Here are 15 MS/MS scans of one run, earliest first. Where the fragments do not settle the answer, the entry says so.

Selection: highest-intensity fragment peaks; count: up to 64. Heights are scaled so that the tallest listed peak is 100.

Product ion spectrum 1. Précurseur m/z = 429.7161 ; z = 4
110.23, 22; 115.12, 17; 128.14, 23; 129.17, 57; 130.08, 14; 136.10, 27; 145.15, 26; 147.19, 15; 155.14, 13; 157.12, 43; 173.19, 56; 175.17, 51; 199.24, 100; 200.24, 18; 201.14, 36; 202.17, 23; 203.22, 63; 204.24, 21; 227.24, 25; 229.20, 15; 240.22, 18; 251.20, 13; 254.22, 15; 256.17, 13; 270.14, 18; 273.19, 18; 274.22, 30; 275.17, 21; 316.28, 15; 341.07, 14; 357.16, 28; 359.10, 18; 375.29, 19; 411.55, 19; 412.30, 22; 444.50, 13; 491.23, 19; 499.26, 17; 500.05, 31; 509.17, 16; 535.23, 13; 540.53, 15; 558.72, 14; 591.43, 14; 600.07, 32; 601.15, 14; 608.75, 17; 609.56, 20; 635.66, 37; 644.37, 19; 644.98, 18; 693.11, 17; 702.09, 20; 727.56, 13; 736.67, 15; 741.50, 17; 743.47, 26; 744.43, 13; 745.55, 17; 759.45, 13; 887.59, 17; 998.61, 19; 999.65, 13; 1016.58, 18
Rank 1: no peptide assigned

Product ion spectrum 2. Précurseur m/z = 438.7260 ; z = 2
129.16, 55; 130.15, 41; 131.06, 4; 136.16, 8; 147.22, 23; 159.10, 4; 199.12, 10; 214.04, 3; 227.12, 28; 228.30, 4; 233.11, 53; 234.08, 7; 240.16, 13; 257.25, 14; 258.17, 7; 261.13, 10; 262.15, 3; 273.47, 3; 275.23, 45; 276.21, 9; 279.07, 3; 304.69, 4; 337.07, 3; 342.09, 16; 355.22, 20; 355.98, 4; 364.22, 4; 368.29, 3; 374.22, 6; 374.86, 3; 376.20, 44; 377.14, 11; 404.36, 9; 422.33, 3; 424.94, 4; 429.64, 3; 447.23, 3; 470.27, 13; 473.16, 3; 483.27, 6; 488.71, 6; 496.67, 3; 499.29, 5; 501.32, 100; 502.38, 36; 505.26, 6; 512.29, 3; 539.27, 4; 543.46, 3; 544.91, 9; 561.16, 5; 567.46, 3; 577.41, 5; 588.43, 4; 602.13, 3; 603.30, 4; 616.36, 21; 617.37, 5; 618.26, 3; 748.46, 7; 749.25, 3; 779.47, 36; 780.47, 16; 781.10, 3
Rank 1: PYDPEKK, probability 0.99
Matched intensity: 62% | Protein: Protein FAM50A (FAM50A, Q14320) | Position in protein: 326-332 | Order taken from the database: none
What each peak is: 129.16 -> y1-H2O, 136.16 -> immonium Y, 147.22 -> y1, 233.11 -> a2, 257.25 -> y2-H2O, 261.13 -> b2, 275.23 -> y2, 376.20 -> b3, 377.14 -> b3 13C, 404.36 -> y3, 473.16 -> b4, 483.27 -> y4-H2O, 501.32 -> y4, 502.38 -> y4 13C, 616.36 -> y5, 617.37 -> y5 13C, 779.47 -> y6, 780.47 -> y6 13C

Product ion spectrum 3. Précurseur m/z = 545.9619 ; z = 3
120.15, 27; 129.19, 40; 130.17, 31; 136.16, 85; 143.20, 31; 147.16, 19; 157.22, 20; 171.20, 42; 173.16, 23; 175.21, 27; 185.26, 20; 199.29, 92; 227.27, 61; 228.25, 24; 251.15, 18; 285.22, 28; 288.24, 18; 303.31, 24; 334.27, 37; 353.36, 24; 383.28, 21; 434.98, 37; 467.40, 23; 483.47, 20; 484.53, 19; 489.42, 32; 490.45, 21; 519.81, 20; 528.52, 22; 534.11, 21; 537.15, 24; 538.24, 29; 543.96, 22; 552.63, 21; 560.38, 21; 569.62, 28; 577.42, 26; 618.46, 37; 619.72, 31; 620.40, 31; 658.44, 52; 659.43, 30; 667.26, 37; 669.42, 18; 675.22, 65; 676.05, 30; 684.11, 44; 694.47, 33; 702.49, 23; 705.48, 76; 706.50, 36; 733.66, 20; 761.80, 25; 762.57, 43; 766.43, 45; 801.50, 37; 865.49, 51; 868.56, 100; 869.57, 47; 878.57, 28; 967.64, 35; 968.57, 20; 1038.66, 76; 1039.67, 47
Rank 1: no peptide assigned

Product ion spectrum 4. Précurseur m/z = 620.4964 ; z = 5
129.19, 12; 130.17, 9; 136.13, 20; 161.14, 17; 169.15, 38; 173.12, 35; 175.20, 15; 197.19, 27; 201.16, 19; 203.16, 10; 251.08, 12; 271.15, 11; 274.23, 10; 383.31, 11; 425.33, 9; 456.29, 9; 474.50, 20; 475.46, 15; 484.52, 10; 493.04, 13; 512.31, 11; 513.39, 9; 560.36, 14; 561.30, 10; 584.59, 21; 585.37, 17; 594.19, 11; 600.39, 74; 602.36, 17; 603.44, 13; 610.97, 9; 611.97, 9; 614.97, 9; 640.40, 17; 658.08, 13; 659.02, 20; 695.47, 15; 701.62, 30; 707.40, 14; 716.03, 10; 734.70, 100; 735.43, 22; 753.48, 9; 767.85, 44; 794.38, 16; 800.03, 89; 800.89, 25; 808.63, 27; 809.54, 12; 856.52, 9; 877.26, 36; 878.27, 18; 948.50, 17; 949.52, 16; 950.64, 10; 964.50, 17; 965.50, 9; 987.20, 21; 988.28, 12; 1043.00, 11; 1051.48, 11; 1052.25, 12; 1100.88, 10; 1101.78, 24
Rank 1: SIMAAAGVPVVEGYHGEDQSDQCLKEHAR isolated at M+1, probability 0.80 or SIMAAAGVPVVEGYHGEDQSDQ[+0.9840]CLKEHAR, probability 0.05
Protein: Methylcrotonoyl-CoA carboxylase subunit alpha, mitochondrial (MCCC1, Q96RQ3) | Position in protein: 168-196
What each peak is for the leading candidate: 136.13 -> immonium Y, 173.12 -> a2, 175.20 -> y1, 201.16 -> b2, 383.31 -> y3, 456.29 -> b5-H2O, 474.50 -> b5, 493.04 -> y8 2+, 512.31 -> y4, 602.36 -> b7, 640.40 -> y5, 658.08 -> y11 2+, 701.62 -> b8 or y18 3+, 734.70 -> y19 3+, 753.48 -> y6, 800.03 -> y21 3+, 808.63 -> y14 2+, 856.52 -> y7, 877.26 -> y15 2+, 987.20 -> y17 2+, 1051.48 -> y18 2+

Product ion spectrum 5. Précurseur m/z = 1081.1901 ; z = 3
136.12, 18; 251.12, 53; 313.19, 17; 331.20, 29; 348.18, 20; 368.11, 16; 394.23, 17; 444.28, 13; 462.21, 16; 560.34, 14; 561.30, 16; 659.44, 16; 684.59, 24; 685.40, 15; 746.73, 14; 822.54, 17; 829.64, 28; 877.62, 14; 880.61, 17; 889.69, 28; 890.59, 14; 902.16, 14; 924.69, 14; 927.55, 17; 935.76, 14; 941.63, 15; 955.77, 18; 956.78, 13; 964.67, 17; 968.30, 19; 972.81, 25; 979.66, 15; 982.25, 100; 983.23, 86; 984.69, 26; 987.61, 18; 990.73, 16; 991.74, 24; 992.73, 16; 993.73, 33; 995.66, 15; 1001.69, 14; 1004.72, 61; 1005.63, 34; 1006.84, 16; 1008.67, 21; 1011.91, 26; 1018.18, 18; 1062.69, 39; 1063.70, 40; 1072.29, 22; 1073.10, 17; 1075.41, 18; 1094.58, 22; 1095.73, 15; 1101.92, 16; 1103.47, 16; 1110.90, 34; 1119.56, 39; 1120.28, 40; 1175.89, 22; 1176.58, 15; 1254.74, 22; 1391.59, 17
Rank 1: ENSMSTLQLNTSSTN[+0.9840]HQLPSEHQTILSSR, probability 0.40 or ENSMSTLQLNTSSTNHQ[+0.9840]LPSEHQTILSSR, probability 0.15 or another sequence or form, probability 0.45
What each peak is for the leading candidate: 313.19 -> b3-H2O, 331.20 -> b3, 444.28 -> y4-H2O or b4-H2O, 462.21 -> b4 or y4, 659.44 -> y6-NH3, 684.59 -> y12 2+, 927.55 -> y25 3+ or b25 3+, 941.63 -> y8, 987.61 -> b9-NH3, 1004.72 -> b9, 1005.63 -> b9 13C, 1062.69 -> y19 2+, 1075.41 -> precursor-H2O 3+, 1119.56 -> y20 2+, 1176.58 -> y21 2+, 1254.74 -> y11

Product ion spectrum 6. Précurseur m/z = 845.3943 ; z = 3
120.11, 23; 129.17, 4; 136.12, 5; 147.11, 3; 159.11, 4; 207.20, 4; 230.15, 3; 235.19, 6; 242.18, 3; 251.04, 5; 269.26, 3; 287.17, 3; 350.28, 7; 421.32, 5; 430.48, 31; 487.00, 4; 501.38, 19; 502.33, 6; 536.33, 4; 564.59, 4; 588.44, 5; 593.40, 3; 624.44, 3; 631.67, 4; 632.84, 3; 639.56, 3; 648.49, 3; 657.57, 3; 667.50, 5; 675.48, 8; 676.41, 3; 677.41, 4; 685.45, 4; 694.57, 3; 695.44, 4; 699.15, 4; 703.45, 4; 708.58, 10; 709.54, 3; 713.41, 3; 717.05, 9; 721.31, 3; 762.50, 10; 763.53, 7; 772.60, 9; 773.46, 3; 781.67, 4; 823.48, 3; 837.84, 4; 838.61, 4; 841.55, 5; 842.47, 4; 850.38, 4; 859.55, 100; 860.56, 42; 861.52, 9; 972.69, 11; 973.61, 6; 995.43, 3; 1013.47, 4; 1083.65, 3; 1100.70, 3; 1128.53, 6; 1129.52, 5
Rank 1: FSDADGKEYDFGTQLPSSSPGSLK isolated at M+1, probability 0.90
Matched intensity: 72% | Protein: E3 ubiquitin-protein ligase RNF220 (RNF220, Q5VTB9) | Position in protein: 155-178 | Order taken from the database: F1-S2, K7-E8, F11-T13, P20-L23
What each peak is: 120.11 -> immonium F, 129.17 -> y1-H2O, 136.12 -> immonium Y, 147.11 -> y1, 207.20 -> a2, 235.19 -> b2, 350.28 -> b3, 421.32 -> b4, 430.48 -> y9 2+, 501.38 -> y5, 502.33 -> y5 13C, 536.33 -> b5, 588.44 -> y6, 593.40 -> b6, 675.48 -> y7, 676.41 -> y7 13C, 708.58 -> b13-H2O 2+, 717.05 -> b13 2+, 762.50 -> y8, 772.60 -> b14-H2O 2+, 841.55 -> y9-H2O, 850.38 -> b8, 859.55 -> y9, 860.56 -> y9 13C, 972.69 -> y10, 1013.47 -> b9, 1100.70 -> y11, 1128.53 -> b10, 1129.52 -> b10 13C

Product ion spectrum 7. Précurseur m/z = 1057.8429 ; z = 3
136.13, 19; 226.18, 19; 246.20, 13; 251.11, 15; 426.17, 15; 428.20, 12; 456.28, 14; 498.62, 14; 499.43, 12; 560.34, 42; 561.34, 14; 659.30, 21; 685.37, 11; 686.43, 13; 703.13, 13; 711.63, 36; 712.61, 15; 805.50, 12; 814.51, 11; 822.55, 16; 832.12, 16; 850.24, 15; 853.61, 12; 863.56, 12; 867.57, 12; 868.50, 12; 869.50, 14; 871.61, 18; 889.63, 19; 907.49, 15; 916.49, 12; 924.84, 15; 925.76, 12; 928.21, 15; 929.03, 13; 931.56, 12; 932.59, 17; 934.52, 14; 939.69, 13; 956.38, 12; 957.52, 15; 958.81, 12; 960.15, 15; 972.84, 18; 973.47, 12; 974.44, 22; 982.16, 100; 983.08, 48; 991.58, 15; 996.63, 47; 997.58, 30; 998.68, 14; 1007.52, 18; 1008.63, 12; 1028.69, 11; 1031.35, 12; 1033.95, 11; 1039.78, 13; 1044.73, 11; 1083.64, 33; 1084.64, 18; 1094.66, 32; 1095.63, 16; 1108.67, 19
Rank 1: EMEPLGWIHTQPNESPQLSPQDVTTHAK isolated at M+1, probability 0.25 or EMEPLGWIHTQPN[+0.9840]ESPQLSPQDVTTHAK, probability 0.10 or EMEPLGWIHTQ[+0.9840]PNESPQLSPQDVTTHAK, probability 0.05 or another sequence or form, probability 0.60
What each peak is for the leading candidate: 456.28 -> y4, 711.63 -> y13 2+, 832.12 -> b14 2+, 924.84 -> y17 2+, 956.38 -> b8, 996.63 -> y9, 997.58 -> y9 13C, 1039.78 -> y19 2+, 1044.73 -> b18 2+, 1083.64 -> y10, 1084.64 -> y10 13C

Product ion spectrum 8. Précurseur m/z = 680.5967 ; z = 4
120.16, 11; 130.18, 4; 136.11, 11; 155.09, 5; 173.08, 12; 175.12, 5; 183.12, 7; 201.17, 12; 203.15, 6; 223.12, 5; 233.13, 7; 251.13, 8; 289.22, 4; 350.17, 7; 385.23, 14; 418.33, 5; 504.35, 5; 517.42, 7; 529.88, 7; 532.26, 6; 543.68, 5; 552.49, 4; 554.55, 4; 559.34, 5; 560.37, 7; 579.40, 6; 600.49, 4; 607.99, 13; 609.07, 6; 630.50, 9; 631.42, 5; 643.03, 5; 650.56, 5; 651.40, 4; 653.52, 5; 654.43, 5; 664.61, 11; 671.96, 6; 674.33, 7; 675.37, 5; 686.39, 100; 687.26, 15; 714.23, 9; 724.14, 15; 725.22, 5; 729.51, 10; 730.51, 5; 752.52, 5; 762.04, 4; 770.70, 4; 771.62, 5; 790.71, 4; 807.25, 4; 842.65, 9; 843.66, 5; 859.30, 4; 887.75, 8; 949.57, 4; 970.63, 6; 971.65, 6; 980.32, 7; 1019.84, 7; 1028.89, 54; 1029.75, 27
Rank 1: EAVCFIPGEGHTLQEHQIVLVEGGR isolated at M+1, probability 0.60 or EAVCFIPGEGHTLQ[+0.9840]EHQIVLVEGGR, probability 0.15 or EAVCFIPGEGHTLQEHQ[+0.9840]IVLVEGGR, probability 0.10 or another sequence or form, probability 0.15
Protein: Small ribosomal subunit protein uS12m (MRPS12, O15235) | Position in protein: 90-114
What each peak is for the leading candidate: 120.16 -> immonium F, 201.17 -> b2, 289.22 -> y3, 385.23 -> b4-H2O, 418.33 -> y4, 517.42 -> y5, 630.50 -> y6, 631.42 -> y6 13C, 686.39 -> y19 3+, 724.14 -> y20 3+, 729.51 -> y7, 842.65 -> y8, 843.66 -> y8 13C, 970.63 -> y9, 980.32 -> y18 2+, 1028.89 -> y19 2+

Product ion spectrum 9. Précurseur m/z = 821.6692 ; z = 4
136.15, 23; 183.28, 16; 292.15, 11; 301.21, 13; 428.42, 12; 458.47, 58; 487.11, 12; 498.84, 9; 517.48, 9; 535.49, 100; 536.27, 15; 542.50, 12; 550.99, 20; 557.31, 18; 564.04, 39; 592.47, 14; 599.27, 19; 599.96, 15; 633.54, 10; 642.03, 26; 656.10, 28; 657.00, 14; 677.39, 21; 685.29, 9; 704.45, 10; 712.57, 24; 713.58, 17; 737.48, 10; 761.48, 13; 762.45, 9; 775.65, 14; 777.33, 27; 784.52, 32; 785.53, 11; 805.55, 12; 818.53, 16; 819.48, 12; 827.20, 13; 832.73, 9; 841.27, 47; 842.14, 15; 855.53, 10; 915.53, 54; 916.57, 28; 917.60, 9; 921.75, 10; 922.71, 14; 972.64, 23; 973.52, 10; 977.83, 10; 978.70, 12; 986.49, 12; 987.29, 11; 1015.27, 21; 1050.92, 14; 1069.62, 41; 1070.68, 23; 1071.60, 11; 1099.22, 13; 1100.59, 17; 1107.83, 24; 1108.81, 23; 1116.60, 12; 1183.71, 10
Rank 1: RKELEQVCNPIISGLYQGAGGPGPGGFGAQGPK isolated at M+1, probability 0.40 or RKELEQVCNPIISGLYQ[+0.9840]GAGGPGPGGFGAQGPK, probability 0.35 or another sequence or form, probability 0.25
What each peak is for the leading candidate: 136.15 -> immonium Y, 301.21 -> y3, 458.47 -> y10 2+, 535.49 -> y12 2+, 550.99 -> b9 2+, 557.31 -> y6, 564.04 -> y13 2+, 592.47 -> y14 2+, 656.10 -> b11 2+, 704.45 -> y7, 712.57 -> b12 2+, 761.48 -> y8, 784.52 -> b6, 785.53 -> b6 13C, 818.53 -> y9, 841.27 -> b15 2+, 855.53 -> a7, 915.53 -> y10, 916.57 -> y10 13C, 922.71 -> b16 2+, 972.64 -> y11, 973.52 -> y11 13C, 986.49 -> b8 or b17 2+, 1015.27 -> b18 2+, 1050.92 -> b19 2+, 1069.62 -> y12, 1070.68 -> y12 13C, 1100.59 -> b9, 1107.83 -> b21 2+, 1183.71 -> y14

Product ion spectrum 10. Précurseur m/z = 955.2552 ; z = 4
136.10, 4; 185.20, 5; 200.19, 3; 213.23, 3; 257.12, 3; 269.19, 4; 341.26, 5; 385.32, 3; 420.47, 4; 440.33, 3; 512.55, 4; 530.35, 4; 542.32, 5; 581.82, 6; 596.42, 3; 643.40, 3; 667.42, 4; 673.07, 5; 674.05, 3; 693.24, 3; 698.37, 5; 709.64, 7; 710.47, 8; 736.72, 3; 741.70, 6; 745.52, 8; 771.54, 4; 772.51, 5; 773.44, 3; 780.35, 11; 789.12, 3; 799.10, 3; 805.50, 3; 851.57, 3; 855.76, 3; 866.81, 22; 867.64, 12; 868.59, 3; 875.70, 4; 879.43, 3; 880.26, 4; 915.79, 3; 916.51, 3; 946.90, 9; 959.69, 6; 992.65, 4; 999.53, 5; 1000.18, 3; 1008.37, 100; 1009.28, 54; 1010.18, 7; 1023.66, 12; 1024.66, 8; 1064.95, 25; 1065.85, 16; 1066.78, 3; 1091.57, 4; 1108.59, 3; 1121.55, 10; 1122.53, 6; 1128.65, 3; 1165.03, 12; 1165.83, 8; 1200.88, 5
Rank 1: VIQNSTECTDAQQASLLPSVPALKGEIPSPQ[+0.9840]LTRPK, probability 0.30 or VIQNSTECTDAQQASLLPSVPALKGEIPSPQLTRPK isolated at M+1, probability 0.10 or VIQNSTECTDAQ[+0.9840]QASLLPSVPALKGEIPSPQLTRPK, probability 0.05 or VIQNSTECTDAQQ[+0.9840]ASLLPSVPALKGEIPSPQLTRPK, probability 0.05 or another sequence or form, probability 0.50
What each peak is for the leading candidate: 185.20 -> a2, 213.23 -> b2, 341.26 -> b3, 542.32 -> b5, 596.42 -> y5-H2O, 643.40 -> b6, 745.52 -> b14 2+, 772.51 -> b7, 773.44 -> b7 13C, 866.81 -> y16 2+, 1008.37 -> y19 2+, 1064.95 -> y20 2+, 1091.57 -> b10, 1121.55 -> y21 2+, 1165.03 -> y22 2+, 1200.88 -> y23 2+

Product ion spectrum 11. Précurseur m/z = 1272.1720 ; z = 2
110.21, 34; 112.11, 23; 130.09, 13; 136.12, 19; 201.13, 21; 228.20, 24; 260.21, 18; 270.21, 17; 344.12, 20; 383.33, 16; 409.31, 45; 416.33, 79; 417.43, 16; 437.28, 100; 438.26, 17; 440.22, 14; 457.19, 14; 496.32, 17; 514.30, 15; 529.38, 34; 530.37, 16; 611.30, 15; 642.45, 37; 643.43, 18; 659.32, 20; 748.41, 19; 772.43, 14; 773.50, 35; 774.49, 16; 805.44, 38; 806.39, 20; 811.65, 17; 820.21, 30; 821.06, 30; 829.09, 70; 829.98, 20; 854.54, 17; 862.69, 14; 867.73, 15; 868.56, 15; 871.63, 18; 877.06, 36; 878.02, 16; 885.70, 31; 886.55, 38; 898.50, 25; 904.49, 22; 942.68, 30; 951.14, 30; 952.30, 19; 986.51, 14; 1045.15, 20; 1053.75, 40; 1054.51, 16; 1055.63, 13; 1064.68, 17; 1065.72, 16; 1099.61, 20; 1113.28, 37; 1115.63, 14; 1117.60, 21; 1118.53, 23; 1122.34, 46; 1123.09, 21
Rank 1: TEGKLNEIGLNVSMDGQPKDGLVK isolated at M+1, probability 0.35 or another sequence or form, probability 0.65
What each peak is: 130.09 -> y1-NH3, 228.20 -> y2-H2O, 260.21 -> a3, 270.21 -> b3-H2O, 416.33 -> b4 or y4, 514.30 -> y5-NH3, 529.38 -> b5, 530.37 -> b5 13C, 659.32 -> y6, 772.43 -> b7, 867.73 -> b8-H2O or y8-NH3, 868.56 -> b8-NH3, 885.70 -> b8, 942.68 -> b9

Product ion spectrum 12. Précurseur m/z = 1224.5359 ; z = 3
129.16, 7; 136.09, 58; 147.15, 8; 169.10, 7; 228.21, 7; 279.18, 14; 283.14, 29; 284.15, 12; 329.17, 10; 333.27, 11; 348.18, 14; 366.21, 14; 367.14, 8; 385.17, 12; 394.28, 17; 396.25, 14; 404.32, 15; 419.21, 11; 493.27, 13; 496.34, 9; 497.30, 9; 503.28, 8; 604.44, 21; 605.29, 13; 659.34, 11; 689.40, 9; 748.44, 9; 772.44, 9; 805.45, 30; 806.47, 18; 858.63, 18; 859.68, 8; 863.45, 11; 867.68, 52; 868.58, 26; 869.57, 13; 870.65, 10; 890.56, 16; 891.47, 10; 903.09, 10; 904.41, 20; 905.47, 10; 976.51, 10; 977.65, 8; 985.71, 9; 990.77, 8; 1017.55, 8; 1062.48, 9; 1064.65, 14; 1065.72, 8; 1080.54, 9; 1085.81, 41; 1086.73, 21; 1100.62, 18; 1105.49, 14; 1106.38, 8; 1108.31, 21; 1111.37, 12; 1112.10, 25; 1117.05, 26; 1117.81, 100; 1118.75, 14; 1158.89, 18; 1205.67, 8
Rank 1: SAYPGQITSNMFCAGYLEGGKDSCQGDSGGPVVCSGK isolated at M+1, probability 0.85 or another sequence or form, probability 0.15
Protein: Serine protease 1 (PRSS1, P00760) | Position in protein: 173-209
What each peak is: 129.16 -> y1-H2O, 136.09 -> immonium Y, 147.15 -> y1, 394.28 -> y4, 419.21 -> b4, 493.27 -> y5, 503.28 -> y11 2+, 604.44 -> b6, 689.40 -> y7, 748.44 -> y16 2+, 890.56 -> y10, 891.47 -> y10 13C, 985.71 -> y30 3+, 990.77 -> y21 2+, 1062.48 -> y12, 1100.62 -> y23 2+

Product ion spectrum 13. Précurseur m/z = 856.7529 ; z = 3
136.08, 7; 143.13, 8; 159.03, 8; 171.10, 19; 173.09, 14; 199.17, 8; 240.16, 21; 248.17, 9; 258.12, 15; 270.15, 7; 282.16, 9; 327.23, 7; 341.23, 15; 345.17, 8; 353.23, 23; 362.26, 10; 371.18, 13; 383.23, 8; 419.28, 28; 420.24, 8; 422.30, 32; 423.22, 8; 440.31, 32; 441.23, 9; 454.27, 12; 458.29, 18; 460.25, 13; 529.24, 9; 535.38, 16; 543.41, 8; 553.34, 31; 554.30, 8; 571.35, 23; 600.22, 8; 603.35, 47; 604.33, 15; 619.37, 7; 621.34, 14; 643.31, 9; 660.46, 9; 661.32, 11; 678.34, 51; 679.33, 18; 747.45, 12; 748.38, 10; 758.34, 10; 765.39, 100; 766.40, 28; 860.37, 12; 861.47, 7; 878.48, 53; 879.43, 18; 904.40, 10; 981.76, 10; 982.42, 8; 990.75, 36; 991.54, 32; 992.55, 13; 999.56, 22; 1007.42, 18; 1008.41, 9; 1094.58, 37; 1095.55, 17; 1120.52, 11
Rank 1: VASISLPTSCASAGTQCLISGW[+15.9949]GNTK, probability 0.40 or another sequence or form, probability 0.60
What each peak is: 143.13 -> a2, 171.10 -> b2, 240.16 -> b3-H2O, 248.17 -> y2, 258.12 -> b3, 345.17 -> y3-NH3, 353.23 -> b4-H2O, 362.26 -> y3, 371.18 -> b4, 383.23 -> y7 2+, 419.28 -> y4, 420.24 -> y4 13C, 440.31 -> b5-H2O, 441.23 -> b5-H2O 13C, 458.29 -> b5, 543.41 -> a6, 553.34 -> b6-H2O, 554.30 -> b6-H2O 13C, 571.35 -> b6, 603.35 -> y5-H2O, 621.34 -> y5, 661.32 -> y6-NH3, 678.34 -> y6, 679.33 -> y6 13C, 765.39 -> y7, 766.40 -> y7 13C, 878.48 -> y8, 879.43 -> y8 13C, 991.54 -> y9, 992.55 -> y9 13C, 999.56 -> y20 2+, 1094.58 -> y10, 1095.55 -> y10 13C

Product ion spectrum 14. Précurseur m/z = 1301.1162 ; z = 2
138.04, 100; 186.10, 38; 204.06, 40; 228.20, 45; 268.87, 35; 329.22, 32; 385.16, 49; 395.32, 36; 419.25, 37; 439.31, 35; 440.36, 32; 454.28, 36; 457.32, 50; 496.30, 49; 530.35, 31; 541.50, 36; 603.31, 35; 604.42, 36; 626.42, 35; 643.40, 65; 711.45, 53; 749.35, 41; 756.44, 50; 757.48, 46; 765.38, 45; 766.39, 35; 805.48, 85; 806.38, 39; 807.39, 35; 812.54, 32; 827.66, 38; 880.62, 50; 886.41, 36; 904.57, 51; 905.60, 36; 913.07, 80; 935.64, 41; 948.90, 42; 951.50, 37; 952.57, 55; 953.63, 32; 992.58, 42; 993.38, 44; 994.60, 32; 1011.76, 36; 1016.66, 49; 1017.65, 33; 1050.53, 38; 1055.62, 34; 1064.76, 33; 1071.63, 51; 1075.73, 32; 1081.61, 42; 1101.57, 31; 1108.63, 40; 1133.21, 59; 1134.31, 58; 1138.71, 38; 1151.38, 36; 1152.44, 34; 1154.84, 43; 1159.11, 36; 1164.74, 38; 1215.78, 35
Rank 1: EPETRYSVLNNDDYFADVSPLR isolated at M+1, probability 0.40 or another sequence or form, probability 0.60
What each peak is: 385.16 -> y3, 457.32 -> b4, 904.57 -> y8, 905.60 -> y8 13C, 913.07 -> y16 2+, 1075.73 -> b9

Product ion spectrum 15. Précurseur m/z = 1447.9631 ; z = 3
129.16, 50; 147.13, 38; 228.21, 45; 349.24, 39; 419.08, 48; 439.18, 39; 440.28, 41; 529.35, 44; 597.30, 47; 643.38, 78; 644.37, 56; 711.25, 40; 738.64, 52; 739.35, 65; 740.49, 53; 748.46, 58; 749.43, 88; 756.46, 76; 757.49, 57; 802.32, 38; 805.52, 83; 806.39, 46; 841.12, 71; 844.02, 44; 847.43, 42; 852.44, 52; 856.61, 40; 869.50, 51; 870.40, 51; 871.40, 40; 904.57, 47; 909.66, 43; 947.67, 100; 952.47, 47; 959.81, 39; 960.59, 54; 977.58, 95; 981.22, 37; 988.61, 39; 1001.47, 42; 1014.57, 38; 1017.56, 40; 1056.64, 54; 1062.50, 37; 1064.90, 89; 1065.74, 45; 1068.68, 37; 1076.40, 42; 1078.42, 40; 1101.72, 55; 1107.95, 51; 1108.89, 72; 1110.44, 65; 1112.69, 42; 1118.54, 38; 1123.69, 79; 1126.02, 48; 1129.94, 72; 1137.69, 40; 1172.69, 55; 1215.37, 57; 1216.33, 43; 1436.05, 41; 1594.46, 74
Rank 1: KISSLSFTLEEEEEGGEEEEEAAMYEEEMER[+0.9840]EEITTK, probability 0.30 or another sequence or form, probability 0.70
What each peak is: 129.16 -> y1-H2O, 147.13 -> y1, 349.24 -> y3, 529.35 -> b5, 977.58 -> b9, 1062.50 -> b19 2+, 1110.44 -> y18 2+, 1137.69 -> y9

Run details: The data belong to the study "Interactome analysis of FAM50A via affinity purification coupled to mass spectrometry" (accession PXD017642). Taxon: Homo sapiens. Recorded for this sample: strain: HEK-293T/17; material: cells, whole-cell extract; extract: streptavidin affinity purification, on-bead tryptic digest. Protease used: trypsin. How were the spectra acquired? On Orbitrap Fusion, using HCD. Fragment tolerance: 0.5 m/z.